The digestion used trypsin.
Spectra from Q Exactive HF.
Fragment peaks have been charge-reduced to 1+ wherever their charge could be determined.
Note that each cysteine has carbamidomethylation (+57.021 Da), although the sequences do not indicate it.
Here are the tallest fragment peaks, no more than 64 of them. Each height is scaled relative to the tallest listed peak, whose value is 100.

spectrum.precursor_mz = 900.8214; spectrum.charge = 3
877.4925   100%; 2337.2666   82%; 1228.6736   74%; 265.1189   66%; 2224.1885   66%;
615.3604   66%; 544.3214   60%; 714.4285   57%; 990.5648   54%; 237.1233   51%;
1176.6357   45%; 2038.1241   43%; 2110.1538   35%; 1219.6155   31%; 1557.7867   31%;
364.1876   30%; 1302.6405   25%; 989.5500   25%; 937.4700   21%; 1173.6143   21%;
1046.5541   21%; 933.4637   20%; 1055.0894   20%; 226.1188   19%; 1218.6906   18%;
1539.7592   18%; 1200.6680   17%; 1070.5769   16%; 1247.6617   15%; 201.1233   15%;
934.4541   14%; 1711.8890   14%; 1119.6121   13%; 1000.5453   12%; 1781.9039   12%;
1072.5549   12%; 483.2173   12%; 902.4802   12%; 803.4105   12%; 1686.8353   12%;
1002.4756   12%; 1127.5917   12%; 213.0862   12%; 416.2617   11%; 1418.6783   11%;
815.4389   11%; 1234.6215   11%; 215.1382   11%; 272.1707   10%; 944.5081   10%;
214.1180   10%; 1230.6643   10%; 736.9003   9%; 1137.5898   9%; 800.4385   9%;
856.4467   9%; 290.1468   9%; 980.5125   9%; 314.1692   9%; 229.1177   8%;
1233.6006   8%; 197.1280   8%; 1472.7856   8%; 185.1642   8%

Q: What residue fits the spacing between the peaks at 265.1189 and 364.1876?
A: With a residue mass of 99.0684, valine (V) matches the gap of 99.0687.

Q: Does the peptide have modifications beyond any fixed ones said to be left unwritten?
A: No, nothing to report.

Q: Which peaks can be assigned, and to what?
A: 416.2617: y4, 544.3214: y6 +GA, 615.3604: y7 +A, 714.4285: y8 +V, 877.4925: y9 +Y, 990.5648: y10 +L, 1119.6121: y11 +E, 1176.6357: y12 +G, 1247.6617: y13 +A, 1472.7856: y16 +PGA, 736.9003: y16++, 1711.8890: y19 +PAA, 2038.1241: y22 +GLR, 1055.0894: y23++ +A, 2224.1885: y24 +D, 2337.2666: y25 +L, 1218.6906: y26++ +V, 265.1189: b2 +TY, 364.1876: b3 +V, 989.5500: b9, 1228.6736: b12 +PAA, 1230.6643: y13-NH3, 1046.5541: y23-NH3++, 815.4389: b8-H2O, 1070.5769: b22-NH3++, 237.1233: a2, 201.1233: internal-LD-CO, 226.1188: internal-APG, 229.1177: internal-LD, 483.2173: internal-PGAAGE

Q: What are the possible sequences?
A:
  TYVLDAGLRPAAPGAAGELYVAGAGLAR - 0.99